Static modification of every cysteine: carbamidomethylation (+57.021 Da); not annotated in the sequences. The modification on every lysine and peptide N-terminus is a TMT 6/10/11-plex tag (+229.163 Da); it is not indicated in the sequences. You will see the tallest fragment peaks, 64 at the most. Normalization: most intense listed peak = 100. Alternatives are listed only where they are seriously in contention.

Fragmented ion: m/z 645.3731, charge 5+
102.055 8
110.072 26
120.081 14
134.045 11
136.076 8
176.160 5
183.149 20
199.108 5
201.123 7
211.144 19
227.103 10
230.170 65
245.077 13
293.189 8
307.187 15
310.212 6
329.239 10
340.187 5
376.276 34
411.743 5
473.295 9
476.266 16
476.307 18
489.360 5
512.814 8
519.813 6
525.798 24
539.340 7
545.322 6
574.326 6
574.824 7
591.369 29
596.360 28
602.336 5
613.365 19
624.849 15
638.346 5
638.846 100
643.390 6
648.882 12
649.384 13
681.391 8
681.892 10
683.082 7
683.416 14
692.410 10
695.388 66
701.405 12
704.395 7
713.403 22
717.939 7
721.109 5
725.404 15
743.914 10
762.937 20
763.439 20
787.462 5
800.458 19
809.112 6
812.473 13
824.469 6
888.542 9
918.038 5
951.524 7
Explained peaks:
ion	m/z
E immonium	102.055
H immonium	110.072
Y immonium	136.076
int(LP-CO)	183.149
int(PE-CO)	199.108
int(LP)	211.144
int(PE)	227.103
cleaved tag	230.170
int(ED)	245.077
int(PLV)	310.212
int(PEL)	340.187
y1	376.276
b5^2	411.743
int(DK)	473.295
b6^2	476.266
b7^2	525.798
y2	539.340
b8^2	574.326
b8^2+i	574.824
y6^2	591.369
y3	596.360
int(EDK)	602.336
b9^2	638.846
y7^2	648.882
y7^2+i	649.384
b10^2	695.388
int(VEDK)	701.405
y8-H2O^2	704.395
y8^2	713.403
y4	725.404
b11^2	743.914
y9^2	762.937
y9^2+i	763.439
b12^2	800.458
y10^2	812.473
y5	824.469
b6	951.524
Possible identities:
- GHRIEEVPELPLVVEDKVEGYK - 99%
PTMs: only the fixed ones; Elemental formula: C138[13C]12H243N32[15N]3O42; Monoisotopic mass: 3221.8268 Da; Explained intensity: 74%; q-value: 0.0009; Protein's organism: Mus musculus; Measured neutral mass: 3221.829 Da; Residues whose order the peaks leave open: G1-E5

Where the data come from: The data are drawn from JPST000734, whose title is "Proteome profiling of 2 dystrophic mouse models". Species of origin: Mus musculus. Recorded for this sample: strain: C57BL/6 background; material: tibialis anterior muscle; health: mixed: healthy and Duchenne muscular dystrophy models; multiplexed genotypes: wild type, mdx, mdx52 (3 mice each); fraction: IEF fraction 66. The protease here was trypsin. Precursors were fragmented using HCD; instrument: Q Exactive.